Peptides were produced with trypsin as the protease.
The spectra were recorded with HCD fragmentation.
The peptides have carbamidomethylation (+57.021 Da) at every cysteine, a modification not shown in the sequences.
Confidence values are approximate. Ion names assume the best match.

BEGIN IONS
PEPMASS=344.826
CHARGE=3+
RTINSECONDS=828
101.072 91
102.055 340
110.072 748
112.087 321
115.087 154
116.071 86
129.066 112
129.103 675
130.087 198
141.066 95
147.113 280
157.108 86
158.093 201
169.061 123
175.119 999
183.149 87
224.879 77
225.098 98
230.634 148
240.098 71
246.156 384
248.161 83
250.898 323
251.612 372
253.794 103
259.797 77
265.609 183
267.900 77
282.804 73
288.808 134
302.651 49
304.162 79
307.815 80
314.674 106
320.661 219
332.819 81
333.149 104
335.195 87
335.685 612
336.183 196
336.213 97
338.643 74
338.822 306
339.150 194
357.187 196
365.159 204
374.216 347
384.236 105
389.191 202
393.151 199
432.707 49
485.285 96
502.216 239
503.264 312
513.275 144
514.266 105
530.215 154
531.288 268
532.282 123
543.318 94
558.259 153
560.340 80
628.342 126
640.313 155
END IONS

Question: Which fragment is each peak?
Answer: 175.119 [y_1 +R]; 246.156 [y_2 +A]; 374.216 [y_3 +Q]; 503.264 [y_4 +E]; 640.313 [y_5 +H]; 320.661 [y_5++]; 389.191 [y_6++ +H]; 259.797 [y_6+++]; 432.707 [y_7++ +S]; 288.808 [y_7+++]; 307.815 [y_8+++ +G]; 169.061 [b_2 +(-17.03)-QG]; 393.151 [b_4 +SH]; 530.215 [b_5 +H]; 265.609 [b_5++]; 157.108 [y_1-H2O]; 158.093 [y_1-NH3]; 357.187 [y_3-NH3]; 141.066 [a_2]; 365.159 [a_4]; 502.216 [a_5]; 338.822 [precursor-H2O+++]; 339.150 [precursor-NH3+++]; 225.098 [internal-SH]; 101.072 [Imm-Q]; 102.055 [Imm-E]; 110.072 [Imm-H]; 112.087 [Imm-R-NH3]

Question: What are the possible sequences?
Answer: (-17.03)-QGSHHEQAR 99%